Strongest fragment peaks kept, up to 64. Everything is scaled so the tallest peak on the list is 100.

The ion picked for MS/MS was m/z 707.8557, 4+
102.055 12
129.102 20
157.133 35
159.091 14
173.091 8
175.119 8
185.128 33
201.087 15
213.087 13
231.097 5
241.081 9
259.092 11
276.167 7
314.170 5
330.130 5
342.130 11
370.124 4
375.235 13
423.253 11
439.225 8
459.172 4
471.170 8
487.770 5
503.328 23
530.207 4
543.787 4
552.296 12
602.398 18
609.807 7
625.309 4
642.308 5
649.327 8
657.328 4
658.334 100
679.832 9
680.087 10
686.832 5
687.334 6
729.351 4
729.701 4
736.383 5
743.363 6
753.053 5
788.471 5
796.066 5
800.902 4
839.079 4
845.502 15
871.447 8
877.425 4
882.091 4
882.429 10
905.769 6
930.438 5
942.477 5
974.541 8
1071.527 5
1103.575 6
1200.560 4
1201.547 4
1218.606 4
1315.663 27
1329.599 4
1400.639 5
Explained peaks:
102.06 Imm-E
157.13 a2
159.09 Imm-W
173.09 int AE-CO
175.12 y1
185.13 b2
201.09 int AE
213.09 int PD
231.10 int EE-CO
241.08 int EE-H2O
259.09 int EE
276.17 y2
314.17 b3
330.13 int AEE
342.13 int PDE
375.24 y3
423.25 y7++
439.23 y11+++
459.17 int AEEE
471.17 int PDEE
487.77 y8++
503.33 y4
543.79 y9-NH3++
552.30 y9++
602.40 y5
609.81 y10++
649.33 y11-H2O++
658.33 y11++
736.38 y13++
753.05 y20+++
788.47 y6
796.07 y21+++
800.90 y14++
839.08 y22+++
845.50 y7
882.09 y23+++
882.43 y23+++ iso1
905.77 y24+++
974.54 y8
1103.58 y9
1218.61 y10
1315.66 y11
Suggested sequence: IAEEEAKAKEEEGVPDEEGWVKVTR, probability 99%
Modified residues: none; Chemical formula: C122H194N32O45; Precursor error: +2.2 ppm; Explained intensity: 80%; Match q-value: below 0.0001

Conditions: The sample was sourced from Homo sapiens. Enzyme: trypsin. For these measurements the instrument was Orbitrap Exploris 240 and fragmentation was done by HCD.